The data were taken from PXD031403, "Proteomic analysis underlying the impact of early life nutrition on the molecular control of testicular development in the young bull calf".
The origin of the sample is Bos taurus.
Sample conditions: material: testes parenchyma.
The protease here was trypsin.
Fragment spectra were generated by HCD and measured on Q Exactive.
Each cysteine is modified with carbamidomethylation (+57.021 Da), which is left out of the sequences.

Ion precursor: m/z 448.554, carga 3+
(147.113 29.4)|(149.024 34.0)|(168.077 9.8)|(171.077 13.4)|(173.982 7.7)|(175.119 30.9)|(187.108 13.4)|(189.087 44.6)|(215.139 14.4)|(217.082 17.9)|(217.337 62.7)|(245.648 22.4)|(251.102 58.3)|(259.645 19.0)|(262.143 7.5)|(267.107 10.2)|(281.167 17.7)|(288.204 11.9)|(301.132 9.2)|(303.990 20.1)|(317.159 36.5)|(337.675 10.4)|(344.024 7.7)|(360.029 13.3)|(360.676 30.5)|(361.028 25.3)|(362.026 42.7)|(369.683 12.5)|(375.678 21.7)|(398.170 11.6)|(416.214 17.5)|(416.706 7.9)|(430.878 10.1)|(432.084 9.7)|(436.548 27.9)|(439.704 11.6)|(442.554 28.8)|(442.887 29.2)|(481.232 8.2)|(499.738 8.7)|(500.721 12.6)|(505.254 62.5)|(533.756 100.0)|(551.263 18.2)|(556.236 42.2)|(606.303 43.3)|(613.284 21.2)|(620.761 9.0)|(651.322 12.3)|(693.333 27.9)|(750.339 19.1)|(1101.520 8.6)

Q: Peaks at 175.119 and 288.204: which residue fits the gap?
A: Spacing 113.085 -> leucine or isoleucine (L/I), residue mass 113.084.

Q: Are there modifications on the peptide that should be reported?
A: Yes, this peptide has deamidation on N5.

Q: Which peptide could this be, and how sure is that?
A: EIRHN[+0.9840]STGCLR
How sure: fairly confident

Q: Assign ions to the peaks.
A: {"175.119": "y1", "288.204": "y2", "505.254": "y4", "606.303": "y5", "693.333": "y6", "1101.520": "y9", "551.263": "y9 2+", "651.322": "b5", "369.683": "b6 2+", "259.645": "b4-H2O 2+", "317.159": "b5-H2O 2+", "360.676": "b6-H2O 2+", "439.704": "b8-H2O 2+", "215.139": "a2", "442.554": "precursor-H2O 3+", "442.887": "precursor-H2O 3+ 13C"}

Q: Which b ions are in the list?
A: b5 and b6.

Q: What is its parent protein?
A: Clusterin (CLU, P17697), residues 279 to 289.